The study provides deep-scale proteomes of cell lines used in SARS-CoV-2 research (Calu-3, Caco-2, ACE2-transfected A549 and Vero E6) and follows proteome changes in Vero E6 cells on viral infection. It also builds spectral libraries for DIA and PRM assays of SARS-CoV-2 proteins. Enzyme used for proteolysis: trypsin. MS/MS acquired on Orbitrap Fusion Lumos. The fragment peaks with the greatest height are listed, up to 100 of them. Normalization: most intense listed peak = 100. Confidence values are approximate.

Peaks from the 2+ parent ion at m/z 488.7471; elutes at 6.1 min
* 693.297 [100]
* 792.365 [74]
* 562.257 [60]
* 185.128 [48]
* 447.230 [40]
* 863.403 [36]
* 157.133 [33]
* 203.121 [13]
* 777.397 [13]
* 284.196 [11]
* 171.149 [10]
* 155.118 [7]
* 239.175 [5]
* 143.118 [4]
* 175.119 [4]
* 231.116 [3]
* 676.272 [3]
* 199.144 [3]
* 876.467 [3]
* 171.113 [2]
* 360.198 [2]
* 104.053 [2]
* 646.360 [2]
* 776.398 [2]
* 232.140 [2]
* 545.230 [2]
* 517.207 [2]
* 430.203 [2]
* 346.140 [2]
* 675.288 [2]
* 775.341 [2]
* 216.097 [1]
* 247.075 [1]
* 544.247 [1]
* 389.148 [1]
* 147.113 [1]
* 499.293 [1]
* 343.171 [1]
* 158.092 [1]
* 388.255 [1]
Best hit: LAVMDSQGR [firm]
Chemical formula: C39H69N13O14S; Precursor mass error: -1.1 ppm; Matched intensity: 90%
Peaks accounted for:
693.30 y6
792.37 y7
562.26 y5
185.13 b2
447.23 y4
863.40 y8
157.13 a2
203.12 int VM-CO
284.20 b3
143.12 int AV-CO
175.12 y1
231.12 int VM
676.27 y6-NH3
171.11 int AV
360.20 y3
104.05 imm(M)
232.14 y2
545.23 y5-NH3
430.20 y4-NH3
346.14 int VMD
675.29 y6-H2O
775.34 y7-NH3
216.10 int SQ
247.08 int MD
544.25 y5-H2O
343.17 y3-NH3
158.09 y1-NH3